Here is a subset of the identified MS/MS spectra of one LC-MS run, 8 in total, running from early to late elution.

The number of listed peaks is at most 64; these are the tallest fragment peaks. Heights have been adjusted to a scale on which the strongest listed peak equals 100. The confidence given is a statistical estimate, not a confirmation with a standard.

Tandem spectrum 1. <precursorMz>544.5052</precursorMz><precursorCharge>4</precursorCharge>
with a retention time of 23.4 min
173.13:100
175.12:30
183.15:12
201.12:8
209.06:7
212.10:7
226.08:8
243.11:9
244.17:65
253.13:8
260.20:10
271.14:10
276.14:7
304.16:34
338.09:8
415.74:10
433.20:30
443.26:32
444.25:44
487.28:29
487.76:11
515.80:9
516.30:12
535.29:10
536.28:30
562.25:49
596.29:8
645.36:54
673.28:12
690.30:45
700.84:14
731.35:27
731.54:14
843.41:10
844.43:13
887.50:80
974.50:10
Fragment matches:
| m/z | ion |
|---|---|
| 175.12 | y1 +R |
| 304.16 | y2 +E |
| 433.20 | y3 +E |
| 562.25 | y4 +E |
| 690.30 | y5 +Q |
| 700.84 | y10^2+ |
| 243.11 | b2 +NQ |
| 673.28 | y5-17 |
| 226.08 | b2-17 |
Plausible peptides:
#1 NQEQM(ox)KPLEEK(gg)QEEER, high, 90%
Modified residues: oxidation on M5 and a diglycine remnant of ubiquitin on K11
Mass error: +0.3 ppm
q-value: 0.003
Order taken from the database: N1-Q2, E3-K6, P7-K11

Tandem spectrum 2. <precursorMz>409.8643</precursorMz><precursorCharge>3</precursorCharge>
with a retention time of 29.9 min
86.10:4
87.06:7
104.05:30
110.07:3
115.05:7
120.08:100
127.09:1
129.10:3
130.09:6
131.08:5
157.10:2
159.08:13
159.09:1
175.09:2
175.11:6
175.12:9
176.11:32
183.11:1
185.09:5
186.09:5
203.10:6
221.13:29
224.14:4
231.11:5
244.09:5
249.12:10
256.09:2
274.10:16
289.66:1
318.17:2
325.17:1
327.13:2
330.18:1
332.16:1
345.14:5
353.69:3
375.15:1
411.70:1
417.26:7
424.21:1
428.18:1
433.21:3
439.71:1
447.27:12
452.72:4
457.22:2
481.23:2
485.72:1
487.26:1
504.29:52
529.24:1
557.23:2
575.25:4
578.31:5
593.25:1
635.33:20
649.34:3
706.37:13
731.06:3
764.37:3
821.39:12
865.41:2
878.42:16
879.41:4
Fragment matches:
| m/z | ion |
|---|---|
| 175.12 | y1 +R |
| 417.26 | y2 +K(gg) |
| 504.29 | y3 +S |
| 635.33 | y4 +M |
| 318.17 | y4^2+ |
| 706.37 | y5 +A |
| 353.69 | y5^2+ |
| 821.39 | y6 +D |
| 878.42 | y7 +G |
| 439.71 | y7^2+ |
| 249.12 | b2 +FT |
| 593.25 | b6 |
| 487.26 | y3-17 |
| 481.23 | y8-18^2+ |
| 231.11 | b2-18 |
| 332.16 | b3-18 |
| 575.25 | b6-18 |
| 221.13 | a2 |
| 131.08 | internal-TG-28 |
| 159.08 | internal-TG |
| 175.11 | internal-TT-28 |
| 185.09 | internal-TT-18 |
| 203.10 | internal-TT |
| 244.09 | internal-GDA |
| 256.09 | internal-TGD-18 |
| 274.10 | internal-TGD |
| 330.18 | internal-SK(gg) |
| 345.14 | internal-TGDA |
| 375.15 | internal-TTGD |
| 104.05 | Imm-M |
| 120.08 | Imm-F |
Plausible peptides:
#1 FTTGDAMSK(gg)R, very high, 99%
Modified residues: a diglycine remnant of ubiquitin on K9
Mass error: -0.2 ppm
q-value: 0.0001
Order taken from the database: F1-T2

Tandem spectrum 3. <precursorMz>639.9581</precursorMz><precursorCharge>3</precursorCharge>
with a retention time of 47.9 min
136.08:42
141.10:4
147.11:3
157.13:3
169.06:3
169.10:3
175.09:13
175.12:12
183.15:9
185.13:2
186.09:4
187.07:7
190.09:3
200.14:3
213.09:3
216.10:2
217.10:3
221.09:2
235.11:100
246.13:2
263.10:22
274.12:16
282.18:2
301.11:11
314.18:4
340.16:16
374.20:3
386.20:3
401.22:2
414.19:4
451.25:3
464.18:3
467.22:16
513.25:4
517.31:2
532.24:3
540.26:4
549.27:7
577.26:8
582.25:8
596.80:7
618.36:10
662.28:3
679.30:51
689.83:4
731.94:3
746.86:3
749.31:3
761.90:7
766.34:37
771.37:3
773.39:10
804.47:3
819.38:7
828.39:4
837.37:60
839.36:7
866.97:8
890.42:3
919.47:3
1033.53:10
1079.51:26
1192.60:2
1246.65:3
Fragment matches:
| m/z | ion |
|---|---|
| 175.12 | y1 +R |
| 467.22 | y3 +YE |
| 582.25 | y4 +D |
| 679.30 | y5 +P |
| 340.16 | y5^2+ |
| 766.34 | y6 +S |
| 837.37 | y7 +A |
| 1079.51 | y8 +K(gg) |
| 540.26 | y8^2+ |
| 1192.60 | y9 +I |
| 596.80 | y9^2+ |
| 746.86 | y12^2+ +GEN |
| 828.39 | y13^2+ +Y |
| 263.10 | b2 +DF |
| 839.36 | b7 |
| 662.28 | y5-17 |
| 749.31 | y6-17 |
| 819.38 | y13-18^2+ |
| 532.24 | b8-18^2+ |
| 235.11 | a2 |
| 169.06 | internal-GE-18 |
| 187.07 | internal-GE |
| 213.09 | internal-PD |
| 221.09 | internal-YG |
| 301.11 | internal-GEN |
| 314.18 | internal-K(gg)A |
| 401.22 | internal-K(gg)AS |
| 464.18 | internal-YGEN |
| 136.08 | Imm-Y |
Plausible peptides:
#1 DFYGENIK(gg)ASPDYER, very high, 99%
Modified residues: a diglycine remnant of ubiquitin on K8
Mass error: -0.8 ppm
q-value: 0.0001
Order taken from the database: D1-F2, G4-N6, Y13-E14

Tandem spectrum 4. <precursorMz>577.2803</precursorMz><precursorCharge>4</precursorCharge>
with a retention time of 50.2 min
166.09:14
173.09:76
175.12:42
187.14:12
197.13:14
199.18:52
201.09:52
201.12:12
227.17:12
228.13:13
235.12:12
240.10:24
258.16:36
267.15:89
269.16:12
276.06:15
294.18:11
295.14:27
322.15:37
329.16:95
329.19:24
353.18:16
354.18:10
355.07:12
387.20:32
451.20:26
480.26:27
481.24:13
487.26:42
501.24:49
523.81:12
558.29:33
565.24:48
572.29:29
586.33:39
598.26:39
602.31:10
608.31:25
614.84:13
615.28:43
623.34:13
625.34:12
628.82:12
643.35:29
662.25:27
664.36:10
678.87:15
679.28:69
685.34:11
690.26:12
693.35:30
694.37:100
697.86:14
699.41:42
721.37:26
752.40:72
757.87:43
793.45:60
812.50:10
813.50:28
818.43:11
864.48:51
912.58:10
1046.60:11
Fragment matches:
| m/z | ion |
|---|---|
| 175.12 | y1 +R |
| 322.15 | y2 +M(ox) |
| 451.20 | y3 +E |
| 565.24 | y4 +N |
| 679.28 | y5 +N |
| 295.14 | b2 +FF |
| 572.29 | b8^2+ |
| 628.82 | b9^2+ +I |
| 693.35 | b10^2+ +E |
| 757.87 | b11^2+ +E |
| 258.16 | y2-64 |
| 387.20 | y3-64 |
| 501.24 | y4-64 |
| 615.28 | y5-64 |
| 662.25 | y5-17 |
| 267.15 | a2 |
Plausible peptides:
#1 FFQK(gg)NNHLIEEINNEM(ox)R, very high, 99%
Modified residues: a diglycine remnant of ubiquitin on K4 and oxidation on M16
Mass error: +0.5 ppm
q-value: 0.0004
Order taken from the database: Q3-L8

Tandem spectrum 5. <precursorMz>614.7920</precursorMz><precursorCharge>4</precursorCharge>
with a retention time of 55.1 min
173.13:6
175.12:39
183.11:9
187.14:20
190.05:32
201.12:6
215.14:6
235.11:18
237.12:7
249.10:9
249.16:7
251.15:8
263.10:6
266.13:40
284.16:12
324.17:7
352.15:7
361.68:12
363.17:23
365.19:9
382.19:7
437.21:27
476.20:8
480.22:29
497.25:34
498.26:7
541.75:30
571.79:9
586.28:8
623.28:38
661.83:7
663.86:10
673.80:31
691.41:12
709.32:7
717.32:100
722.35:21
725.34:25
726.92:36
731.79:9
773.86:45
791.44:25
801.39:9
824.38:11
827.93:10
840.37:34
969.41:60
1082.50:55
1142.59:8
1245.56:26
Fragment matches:
| m/z | ion |
|---|---|
| 175.12 | y1 +R |
| 437.21 | y3 +FD |
| 725.34 | y5 +C(cam)K |
| 363.17 | y5^2+ |
| 840.37 | y6 +D |
| 969.41 | y7 +E |
| 1082.50 | y8 +L |
| 541.75 | y8^2+ |
| 1245.56 | y9 +Y |
| 623.28 | y9^2+ |
| 673.80 | y10^2+ +T |
| 717.32 | y11^2+ +S |
| 773.86 | y12^2+ +L |
| 824.38 | y13^2+ +T |
| 266.13 | b2 +HQ |
| 365.19 | b3 +V |
| 480.22 | b4 +D |
| 722.35 | b5 +K(gg) |
| 361.68 | b5^2+ |
| 476.20 | y7-18^2+ |
| 249.10 | b2-17 |
| 173.13 | internal-LS-28 |
| 183.11 | internal-LS-18 |
| 201.12 | internal-LS |
| 235.11 | internal-FD-28 |
| 263.10 | internal-FD |
| 352.15 | internal-STY |
Plausible peptides:
#1 HQVDK(gg)STLSTYLEDC(cam)KFDR, very high, 99%
Modified residues: a diglycine remnant of ubiquitin on K5 and carbamidomethylation on C15
Mass error: -2.0 ppm
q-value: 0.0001
Order taken from the database: H1-Q2, C15-K16, F17-D18

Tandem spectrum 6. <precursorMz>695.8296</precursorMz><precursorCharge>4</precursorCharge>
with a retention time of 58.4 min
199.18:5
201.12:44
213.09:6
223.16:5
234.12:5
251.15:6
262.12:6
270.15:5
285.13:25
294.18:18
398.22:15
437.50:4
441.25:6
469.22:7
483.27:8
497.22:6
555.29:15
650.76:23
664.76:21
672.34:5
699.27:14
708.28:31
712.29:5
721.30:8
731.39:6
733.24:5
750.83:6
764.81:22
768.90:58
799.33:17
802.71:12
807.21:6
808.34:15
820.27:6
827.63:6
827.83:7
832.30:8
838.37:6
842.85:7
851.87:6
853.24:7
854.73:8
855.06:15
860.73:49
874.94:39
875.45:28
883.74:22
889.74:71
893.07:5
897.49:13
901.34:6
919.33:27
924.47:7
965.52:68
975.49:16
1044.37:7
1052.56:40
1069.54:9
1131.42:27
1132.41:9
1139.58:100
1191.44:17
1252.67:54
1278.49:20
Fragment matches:
| m/z | ion |
|---|---|
| 294.18 | y2 +FK |
| 441.25 | y3 +F |
| 555.29 | y4 +N |
| 965.52 | y7 +PAK(gg) |
| 483.27 | y7^2+ |
| 1052.56 | y8 +S |
| 1139.58 | y9 +S |
| 1252.67 | y10 +L |
| 768.90 | y12^2+ +FH |
| 874.94 | y14^2+ +PD |
| 924.47 | y15^2+ +V |
| 802.71 | y19^3+ |
| 860.73 | y21^3+ +SS |
| 889.74 | y22^3+ +S |
| 201.12 | b2 +LS |
| 832.30 | b7 |
| 764.81 | b13^2+ |
| 270.15 | b3-18 |
| 213.09 | internal-PD |
| 223.16 | internal-HL-28 |
| 234.12 | internal-NF-28 |
| 251.15 | internal-HL |
| 262.12 | internal-NF |
| 285.13 | internal-FH |
| 398.22 | internal-FHL |
| 497.22 | internal-PDFH |
Plausible peptides:
#1 LSSSC(cam)C(cam)HTVPDFHLSSPAK(gg)NFFK, very high, 99%
Modified residues: carbamidomethylation on C5, carbamidomethylation on C6 and a diglycine remnant of ubiquitin on K19
Mass error: +1.7 ppm
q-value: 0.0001
Order taken from the database: C5-H7, P10-D11, F12-H13, P17-K19, F22-K23

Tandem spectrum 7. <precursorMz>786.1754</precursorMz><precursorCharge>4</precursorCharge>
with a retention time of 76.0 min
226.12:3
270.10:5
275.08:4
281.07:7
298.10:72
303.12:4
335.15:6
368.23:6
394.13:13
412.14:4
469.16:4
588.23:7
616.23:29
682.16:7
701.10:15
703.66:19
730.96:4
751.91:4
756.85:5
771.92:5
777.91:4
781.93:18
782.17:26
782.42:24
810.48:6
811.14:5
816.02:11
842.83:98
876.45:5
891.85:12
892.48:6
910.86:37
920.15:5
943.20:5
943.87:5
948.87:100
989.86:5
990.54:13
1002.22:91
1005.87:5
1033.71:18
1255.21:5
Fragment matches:
| m/z | ion |
|---|---|
| 1033.71 | y9 |
| 816.02 | y14^2+ |
| 701.10 | y18^3+ |
| 810.48 | y22^3+ |
| 842.83 | y23^3+ +P |
| 891.85 | y24^3+ +F |
| 910.86 | y25^3+ +G |
| 948.87 | y26^3+ +N |
| 1002.22 | y27^3+ +C(cam) |
| 751.91 | y27^4+ |
| 298.10 | b2 +HC(cam) |
| 412.14 | b3 +N |
| 469.16 | b4 +G |
| 616.23 | b5 +F |
| 703.66 | b19^3+ |
| 989.86 | b27^3+ |
| 368.23 | y3-17 |
| 1255.21 | y23-17^2+ |
| 394.13 | b3-18 |
| 270.10 | a2 |
| 588.23 | a5 |
| 781.93 | p-17^4+ |
| 226.12 | internal-PAG |
| 275.08 | internal-C(cam)N |
| 782.17 | p-17^4+ isotope |
| 782.42 | p-17^4+ 2nd isotope |
Plausible peptides:
#1 HC(cam)NGFPAGAEVTNRPSAWRPLVLLIPLR, high, 90%
Modified residues: carbamidomethylation on C2
Mass error: -3.0 ppm
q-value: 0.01
Order taken from the database: A7-E10, V11-R14, P15-R19, P20-L27

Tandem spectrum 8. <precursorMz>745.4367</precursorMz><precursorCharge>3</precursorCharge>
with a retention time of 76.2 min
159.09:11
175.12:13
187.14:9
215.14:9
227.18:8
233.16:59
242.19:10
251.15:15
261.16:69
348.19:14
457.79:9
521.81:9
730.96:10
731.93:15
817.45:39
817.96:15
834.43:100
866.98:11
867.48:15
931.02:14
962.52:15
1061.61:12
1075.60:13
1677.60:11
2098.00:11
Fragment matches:
| m/z | ion |
|---|---|
| 348.19 | y3 +NSK |
| 834.43 | y7 |
| 962.52 | y8 +K |
| 1075.60 | y9 +L |
| 817.45 | y14^2+ |
| 866.98 | y15^2+ +V |
| 931.02 | y16^2+ +K |
| 261.16 | b2 +IF |
| 457.79 | b8-18^2+ |
| 521.81 | b9-18^2+ |
| 233.16 | a2 |
| 867.48 | y15^2+ isotope |
Plausible peptides:
#1 IFIKVFPSQVLKPFLENSK, high, 90%
Modified residues: none
Mass error: +0.4 ppm
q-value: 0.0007
Order taken from the database: I1-F2, F6-V10, P13-E16, N17-K19

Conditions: Biological source: Mus musculus. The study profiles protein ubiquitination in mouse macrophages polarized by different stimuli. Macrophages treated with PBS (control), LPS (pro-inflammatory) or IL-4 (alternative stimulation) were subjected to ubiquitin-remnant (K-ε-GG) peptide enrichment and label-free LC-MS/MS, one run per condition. Urea lysis, DTT reduction, iodoacetamide alkylation, trypsin digestion, C18 desalting, K-ε-GG antibody enrichment (PTMScan); nanoLC on 30 cm C18 column, Q Exactive Plus data-dependent top 10, positive mode. Conditions of this sample: material: macrophages; treatment: lipopolysaccharide; extract: K-ε-GG ubiquitin remnant peptide enrichment. The digesting enzyme was trypsin. Fragmentation method: HCD.